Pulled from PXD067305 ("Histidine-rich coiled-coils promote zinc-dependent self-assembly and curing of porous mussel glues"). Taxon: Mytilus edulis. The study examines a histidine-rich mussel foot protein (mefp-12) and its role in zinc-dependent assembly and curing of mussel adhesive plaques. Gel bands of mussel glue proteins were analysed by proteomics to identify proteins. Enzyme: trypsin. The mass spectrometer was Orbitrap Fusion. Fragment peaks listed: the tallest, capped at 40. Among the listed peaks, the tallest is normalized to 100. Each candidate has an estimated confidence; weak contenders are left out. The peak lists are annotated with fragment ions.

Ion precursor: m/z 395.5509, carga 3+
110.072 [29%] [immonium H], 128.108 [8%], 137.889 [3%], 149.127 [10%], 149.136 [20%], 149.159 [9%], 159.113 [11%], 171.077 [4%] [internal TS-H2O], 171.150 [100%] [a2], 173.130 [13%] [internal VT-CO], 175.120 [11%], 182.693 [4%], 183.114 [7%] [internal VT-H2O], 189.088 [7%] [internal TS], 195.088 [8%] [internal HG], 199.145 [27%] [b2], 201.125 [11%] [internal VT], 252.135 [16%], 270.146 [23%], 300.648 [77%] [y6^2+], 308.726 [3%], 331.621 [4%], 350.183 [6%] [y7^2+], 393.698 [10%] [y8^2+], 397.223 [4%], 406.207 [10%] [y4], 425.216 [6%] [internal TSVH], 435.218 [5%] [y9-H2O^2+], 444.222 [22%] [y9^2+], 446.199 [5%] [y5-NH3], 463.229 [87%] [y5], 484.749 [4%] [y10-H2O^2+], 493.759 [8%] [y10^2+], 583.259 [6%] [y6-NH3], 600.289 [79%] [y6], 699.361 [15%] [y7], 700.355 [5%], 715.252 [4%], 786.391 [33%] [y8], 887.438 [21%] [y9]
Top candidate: VVVTSVHGSRSG (firm, 99%)
PTMs: none | Molecular formula: C49H85N17O17 | Calculated monoisotopic mass: 1183.6309 Da | Precursor error: -0.1 ppm | Intensity explained: 81% | Cleavages seen: 7 of 11 | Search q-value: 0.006 | Peptide ends: one end was not made by the enzyme